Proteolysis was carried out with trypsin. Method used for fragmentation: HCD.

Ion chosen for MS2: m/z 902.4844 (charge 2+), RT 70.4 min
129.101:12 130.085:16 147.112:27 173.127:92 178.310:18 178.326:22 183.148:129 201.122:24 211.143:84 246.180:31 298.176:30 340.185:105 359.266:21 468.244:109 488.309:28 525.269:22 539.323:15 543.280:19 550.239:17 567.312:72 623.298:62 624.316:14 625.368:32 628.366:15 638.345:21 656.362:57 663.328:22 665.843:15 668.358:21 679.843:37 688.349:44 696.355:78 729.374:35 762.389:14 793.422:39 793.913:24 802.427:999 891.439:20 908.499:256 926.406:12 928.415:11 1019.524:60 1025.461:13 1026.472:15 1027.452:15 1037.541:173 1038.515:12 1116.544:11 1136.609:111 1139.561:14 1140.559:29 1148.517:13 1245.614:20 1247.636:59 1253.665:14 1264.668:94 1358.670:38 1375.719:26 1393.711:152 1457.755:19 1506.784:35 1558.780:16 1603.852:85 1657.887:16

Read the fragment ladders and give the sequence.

The neutral mass calculated from the precursor m/z 902.4844 and charge 2+ is 1802.954 Da.

y series read C-terminus first; origin at water plus a proton (19.018):
y1 147.112: +128.094 = K
y2 246.180: +99.068 = V
y3 359.266: +113.086 = L/I
y4 488.309: +129.043 = E
y5 625.368: +137.059 = H
y7 908.499: +283.131 = a gap, perhaps P + W
y8 1037.541: +129.042 = E
y9 1136.609: +99.068 = V
y10 1264.668: +128.059 = Q
y11 1393.711: +129.043 = E
y12 1506.784: +113.073 = L/I
y13 1603.852: +97.068 = P
Step from the last y ion to MH+: 200.11 = a gap, perhaps L/I + S, or T + V

The b series goes from the N-terminus, and its starting value is a proton (1.007):
b2 201.122: +200.115 = a gap, perhaps L/I + S, or T + V
b3 298.176: +97.054 = P
b(n) 668.358: +370.182 = an unresolved gap
b(n) 1558.780: +890.422 = an unresolved gap
Between the last b ion and the whole peptide (MH+ - H2O): 227.17 = a gap, perhaps K + V

The steps fix (200.115 Da)PLEQVE(283.131 Da)HELVK, where a mass stands for residues that they leave open. Leu and Ile weigh the same, so both are written L.

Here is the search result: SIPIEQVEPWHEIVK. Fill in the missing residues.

Gap 200.115 -> SI (200.116)
Gap 283.131 -> PW (283.132)
Whole peptide: calculated 1802.957 Da, measured 1802.954.

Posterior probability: 0.99
Fragment matches: y1-18 at 129.10 | y1-17 at 130.09 | y1 at 147.11 | a2 at 173.13 | internal-IP-28 at 183.15 | b2 at 201.12 | internal-IP at 211.14 | y2 at 246.18 | b3 at 298.18 | internal-PIE at 340.19 | y3 at 359.27 | internal-PIEQ at 468.24 | y4 at 488.31 | internal-EPWH at 550.24 | internal-PIEQV at 567.31 | y10-17^2 at 624.32 | y5 at 625.37 | internal-PWHEI at 663.33 | b6 at 668.36 | y11-18^2 at 688.35 | internal-PIEQVE at 696.36 | internal-PWHEIV at 762.39 | y6-18 at 793.42 | y13-17^2 at 793.91 | y13^2 at 802.43 | y7 at 908.50 | y8-18 at 1019.52 | y8 at 1037.54 | y9 at 1136.61 | y10-17 at 1247.64 | y10 at 1264.67 | y11-18 at 1375.72 | y11 at 1393.71 | y12 at 1506.78 | b13 at 1558.78 | y13 at 1603.85 | b14 at 1657.89